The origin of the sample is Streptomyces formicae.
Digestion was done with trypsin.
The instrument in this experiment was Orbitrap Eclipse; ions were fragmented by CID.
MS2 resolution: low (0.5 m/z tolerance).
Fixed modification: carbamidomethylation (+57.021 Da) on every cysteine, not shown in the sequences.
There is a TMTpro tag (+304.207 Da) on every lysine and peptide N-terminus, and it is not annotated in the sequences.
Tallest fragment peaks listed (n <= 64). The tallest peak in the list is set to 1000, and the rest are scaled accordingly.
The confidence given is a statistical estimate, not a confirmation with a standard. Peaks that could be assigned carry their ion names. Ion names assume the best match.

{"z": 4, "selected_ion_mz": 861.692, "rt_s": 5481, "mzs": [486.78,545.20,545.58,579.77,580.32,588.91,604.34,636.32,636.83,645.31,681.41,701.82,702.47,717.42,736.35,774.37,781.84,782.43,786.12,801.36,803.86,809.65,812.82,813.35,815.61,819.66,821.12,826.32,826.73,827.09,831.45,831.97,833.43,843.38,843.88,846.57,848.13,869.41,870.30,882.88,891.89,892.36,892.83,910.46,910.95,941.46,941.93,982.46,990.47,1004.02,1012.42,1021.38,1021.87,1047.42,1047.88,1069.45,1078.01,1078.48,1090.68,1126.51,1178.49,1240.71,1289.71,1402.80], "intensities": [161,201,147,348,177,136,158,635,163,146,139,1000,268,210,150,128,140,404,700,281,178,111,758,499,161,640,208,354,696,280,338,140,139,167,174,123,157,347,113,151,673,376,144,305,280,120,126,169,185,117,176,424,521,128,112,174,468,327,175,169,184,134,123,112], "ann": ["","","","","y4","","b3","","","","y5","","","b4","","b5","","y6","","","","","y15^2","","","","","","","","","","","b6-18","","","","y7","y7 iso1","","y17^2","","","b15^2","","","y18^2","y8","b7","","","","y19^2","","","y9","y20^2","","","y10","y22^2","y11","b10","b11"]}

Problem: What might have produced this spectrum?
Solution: EAVLGSEVSLICVGTPSEANGSLSTTYLER, 99%

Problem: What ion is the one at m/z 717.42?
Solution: What appears at m/z 717.42 is b4, namely the first 4 residues (EAVL), charge 1+.

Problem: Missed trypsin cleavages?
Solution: Zero missed sites.

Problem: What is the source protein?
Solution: GDP-mannose 6-dehydrogenase (KY5_0166c, A0A291Q116), residues 72 to 101.